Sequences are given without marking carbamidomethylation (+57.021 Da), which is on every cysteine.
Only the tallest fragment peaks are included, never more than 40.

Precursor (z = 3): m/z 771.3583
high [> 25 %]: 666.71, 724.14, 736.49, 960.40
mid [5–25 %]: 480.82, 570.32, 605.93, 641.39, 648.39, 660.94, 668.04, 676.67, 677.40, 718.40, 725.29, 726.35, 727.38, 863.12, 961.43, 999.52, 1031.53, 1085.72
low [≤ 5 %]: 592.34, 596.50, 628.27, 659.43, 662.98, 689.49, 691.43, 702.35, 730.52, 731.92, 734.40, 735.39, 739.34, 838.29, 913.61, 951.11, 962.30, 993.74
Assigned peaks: y8++ 480.82 | b14++ 641.39 | b7 659.43 | b15++ 676.67 | y21+++ 724.14 | y6 734.40 | b18++ 838.29 | y18++ 913.61 | y8 960.40 | y8 iso1 961.43 | y9 1031.53 | y21++ 1085.72
Possible sequences: {"AAPSCTAGAHSGNVAPEPDDLFK": 0.90}
PTMs: only the fixed ones | Explained intensity: 46% | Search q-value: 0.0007 | Order not fixed by the main ion series: P3-C5, T6-A7, G8-V14, P16-E17, D19-K23

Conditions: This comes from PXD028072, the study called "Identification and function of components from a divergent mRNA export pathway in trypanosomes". The sample was obtained from Trypanosoma cruzi Dm28c. Experimental condition: strain: Dm28c; genotype: wild type. Peptides were generated by digestion with trypsin. Analysis was carried out on LTQ Orbitrap XL ETD. Fragment m/z values are accurate only to about 0.5.